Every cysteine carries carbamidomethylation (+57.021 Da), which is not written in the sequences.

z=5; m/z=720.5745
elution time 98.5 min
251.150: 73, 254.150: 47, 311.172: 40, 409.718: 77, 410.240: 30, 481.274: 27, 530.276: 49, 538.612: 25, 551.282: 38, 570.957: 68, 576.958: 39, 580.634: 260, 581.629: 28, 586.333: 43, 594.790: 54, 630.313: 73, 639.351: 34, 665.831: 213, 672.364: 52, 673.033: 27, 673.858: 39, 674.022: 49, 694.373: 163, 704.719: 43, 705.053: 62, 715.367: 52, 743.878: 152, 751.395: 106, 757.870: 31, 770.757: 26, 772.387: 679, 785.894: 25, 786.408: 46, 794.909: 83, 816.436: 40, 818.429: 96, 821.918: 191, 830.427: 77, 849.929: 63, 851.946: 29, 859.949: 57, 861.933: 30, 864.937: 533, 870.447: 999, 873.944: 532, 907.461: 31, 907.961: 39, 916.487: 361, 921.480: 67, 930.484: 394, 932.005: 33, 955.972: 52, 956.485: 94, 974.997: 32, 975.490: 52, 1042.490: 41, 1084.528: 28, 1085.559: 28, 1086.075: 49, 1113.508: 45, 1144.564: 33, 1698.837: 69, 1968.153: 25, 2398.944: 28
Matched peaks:
870.45,y(18)^2
772.39,y(16)^2
864.94,b(17)-H2O^2
873.94,b(17)^2
930.48,b(18)^2
580.63,y(18)^3
665.83,y(13)^2
821.92,y(17)^2
694.37,b(12)^2
743.88,y(15)^2
751.40,b(14)^2
818.43,y(7)
794.91,b(15)^2
830.43,b(16)^2
409.72,y(7)^2
630.31,y(12)^2
1698.84,y(34)-H2O^2
921.48,b(18)-H2O^2
594.79,y(11)^2
715.37,y(14)^2
530.28,b(15)^3
254.15,internal-PVG
586.33,b(10)^2
311.17,internal-PVGG
551.28,y(10)^2
861.93,y(18)-NH3^2
410.24,internal-PVGGV
1085.56,b(22)^2
1084.53,y(10)-NH3
785.89,b(15)-H2O^2
Assignment: AIFRRPTLSETDGGSASIPVGGVAASPADTSAPMRR
Confidence in the match: highly likely
Modified residues: none; Chemical formula: C152H252N48O51S; Precursor mass error: +1.1 ppm; Explained intensity: 75%; Backbone bonds with an ion: 16 of 35; Measured neutral mass: 3597.836 Da

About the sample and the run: Organisms in this study: Leishmania tarentolae and Trypanosoma cruzi cruzi. Cryo-EM study of mitoribosomes purified from the kinetoplastid parasites Leishmania tarentolae and Trypanosoma cruzi. Proteomics of the purified mitoribosome samples identifies their protein composition. The two species are analysed separately, without a treatment comparison. The proteins were cleaved with trypsin. MS instrument: Q Exactive.